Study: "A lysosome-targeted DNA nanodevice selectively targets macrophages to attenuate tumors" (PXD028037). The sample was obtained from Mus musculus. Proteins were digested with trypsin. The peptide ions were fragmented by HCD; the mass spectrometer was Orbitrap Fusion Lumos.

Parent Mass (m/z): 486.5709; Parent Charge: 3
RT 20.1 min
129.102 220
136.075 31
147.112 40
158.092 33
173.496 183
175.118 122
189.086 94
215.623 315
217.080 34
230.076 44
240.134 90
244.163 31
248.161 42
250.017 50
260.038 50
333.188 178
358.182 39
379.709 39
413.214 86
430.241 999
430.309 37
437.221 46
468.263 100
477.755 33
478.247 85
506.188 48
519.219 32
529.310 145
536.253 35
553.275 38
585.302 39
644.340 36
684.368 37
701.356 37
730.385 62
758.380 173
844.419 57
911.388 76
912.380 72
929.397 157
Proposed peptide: EKANQEGGDVPGTR, probability 0.99
Modifications: none
Theoretical neutral mass: 1456.6906 Da
Precursor mass error: +0.2 ppm
Bond coverage: 7 of 13
From protein: Low density lipoprotein receptor adapter protein 1 (Ldlrap1, Q8C142)
Organism: Mus musculus
Fragment matches: y1+ = 175.118; y3+ = 333.188; y4+ = 430.241; y4++ = 215.623; y5+ = 529.310; y6+ = 644.340; y7+ = 701.356; y8+ = 758.380; b9+ = 929.397; y1-NH3+ = 158.092; y4-NH3+ = 413.214; b2-H2O+ = 240.134; b5-H2O+ = 553.275; b9-H2O+ = 911.388; b9-NH3+ = 912.380; int(GGD) = 230.076